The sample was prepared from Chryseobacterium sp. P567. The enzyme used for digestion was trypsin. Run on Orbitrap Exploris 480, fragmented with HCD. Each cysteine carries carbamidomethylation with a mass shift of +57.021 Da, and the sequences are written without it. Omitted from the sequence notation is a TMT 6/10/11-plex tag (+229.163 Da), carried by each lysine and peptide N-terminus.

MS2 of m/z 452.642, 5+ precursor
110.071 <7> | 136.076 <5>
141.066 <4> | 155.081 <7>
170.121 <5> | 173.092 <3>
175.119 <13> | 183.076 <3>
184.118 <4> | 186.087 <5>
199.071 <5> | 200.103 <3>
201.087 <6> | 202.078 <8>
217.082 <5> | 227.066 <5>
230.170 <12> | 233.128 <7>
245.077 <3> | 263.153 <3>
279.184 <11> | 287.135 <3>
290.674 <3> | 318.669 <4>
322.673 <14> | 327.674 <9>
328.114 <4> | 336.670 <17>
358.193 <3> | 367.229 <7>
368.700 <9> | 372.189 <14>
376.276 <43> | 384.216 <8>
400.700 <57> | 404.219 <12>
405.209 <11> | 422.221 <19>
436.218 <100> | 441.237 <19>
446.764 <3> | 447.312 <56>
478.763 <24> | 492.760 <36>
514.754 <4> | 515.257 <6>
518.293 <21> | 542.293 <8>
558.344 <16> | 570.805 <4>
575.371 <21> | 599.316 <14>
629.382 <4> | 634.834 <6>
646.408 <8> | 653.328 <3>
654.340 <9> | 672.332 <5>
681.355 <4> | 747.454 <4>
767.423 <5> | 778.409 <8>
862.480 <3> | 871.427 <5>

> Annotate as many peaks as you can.
376.276 -> y1, 447.312 -> y2, 575.371 -> y3, 646.408 -> y4, 747.454 -> y5, 862.480 -> y6, 672.332 -> b4, 336.670 -> b4^2+, 372.189 -> b5^2+, 400.700 -> b6^2+, 871.427 -> b7, 436.218 -> b7^2+, 492.760 -> b8^2+, 542.293 -> b9^2+, 570.805 -> b10^2+, 599.316 -> b11^2+, 634.834 -> b12^2+, 558.344 -> y3-NH3, 629.382 -> y4-NH3, 155.081 -> int TA-H2O, 173.092 -> int TA, 183.076 -> int AE-H2O, 186.087 -> int GGA, 199.071 -> int DT-H2O, 200.103 -> int AQ, 201.087 -> int AE, 217.082 -> int DT, 227.066 -> int ED-H2O, 245.077 -> int ED, 110.071 -> Imm-H, 230.170 -> whole tag

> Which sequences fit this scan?
TM[Oxidation]GHAGAIVGGAEDTAQAK, firm, 99%

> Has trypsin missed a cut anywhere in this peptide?
No missed cleavages.

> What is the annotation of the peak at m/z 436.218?
m/z 436.218 is assigned as b7^2+, that is, the first 7 residues (TMGHAGA), charge 2+.

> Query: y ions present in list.
y1, y2, y3, y4, y5 and y6.